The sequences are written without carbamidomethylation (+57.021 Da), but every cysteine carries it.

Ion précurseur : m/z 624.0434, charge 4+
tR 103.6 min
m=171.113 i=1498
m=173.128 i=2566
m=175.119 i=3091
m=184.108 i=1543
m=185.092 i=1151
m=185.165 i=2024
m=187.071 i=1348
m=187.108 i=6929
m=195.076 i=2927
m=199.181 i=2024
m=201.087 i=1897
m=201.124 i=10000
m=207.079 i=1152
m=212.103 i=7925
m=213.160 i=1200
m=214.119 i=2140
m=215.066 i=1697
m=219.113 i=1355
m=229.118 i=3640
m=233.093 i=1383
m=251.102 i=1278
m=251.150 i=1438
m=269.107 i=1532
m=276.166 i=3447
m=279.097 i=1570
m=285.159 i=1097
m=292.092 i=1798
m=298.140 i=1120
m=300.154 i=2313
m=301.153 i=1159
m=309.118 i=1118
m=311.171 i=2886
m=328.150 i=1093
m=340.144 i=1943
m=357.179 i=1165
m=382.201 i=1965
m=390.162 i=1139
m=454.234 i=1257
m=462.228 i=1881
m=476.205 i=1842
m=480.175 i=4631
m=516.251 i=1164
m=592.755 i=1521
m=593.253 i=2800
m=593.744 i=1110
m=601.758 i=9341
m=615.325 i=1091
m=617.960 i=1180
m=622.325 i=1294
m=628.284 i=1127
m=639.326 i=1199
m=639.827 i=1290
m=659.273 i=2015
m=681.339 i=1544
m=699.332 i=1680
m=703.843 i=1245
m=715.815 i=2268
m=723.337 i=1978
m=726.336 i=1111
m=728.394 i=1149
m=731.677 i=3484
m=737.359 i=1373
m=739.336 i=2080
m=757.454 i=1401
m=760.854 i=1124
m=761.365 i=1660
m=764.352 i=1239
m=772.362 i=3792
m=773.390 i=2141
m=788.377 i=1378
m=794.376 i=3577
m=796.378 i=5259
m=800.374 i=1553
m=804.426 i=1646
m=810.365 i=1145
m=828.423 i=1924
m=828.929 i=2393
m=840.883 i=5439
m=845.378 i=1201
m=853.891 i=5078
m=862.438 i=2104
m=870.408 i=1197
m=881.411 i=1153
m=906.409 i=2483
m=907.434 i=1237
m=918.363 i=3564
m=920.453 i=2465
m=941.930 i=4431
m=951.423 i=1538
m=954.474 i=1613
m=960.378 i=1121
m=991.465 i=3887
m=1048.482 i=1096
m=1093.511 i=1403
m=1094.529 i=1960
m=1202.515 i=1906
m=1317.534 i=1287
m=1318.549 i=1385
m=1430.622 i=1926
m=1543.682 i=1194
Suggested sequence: unknown
Measured neutral mass: 2492.144 Da

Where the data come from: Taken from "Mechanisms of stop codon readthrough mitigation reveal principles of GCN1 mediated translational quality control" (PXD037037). The study covers Caenorhabditis elegans and Homo sapiens. Digestion was done with trypsin. Peptides were fragmented with HCD and the spectra were recorded on Q Exactive HF.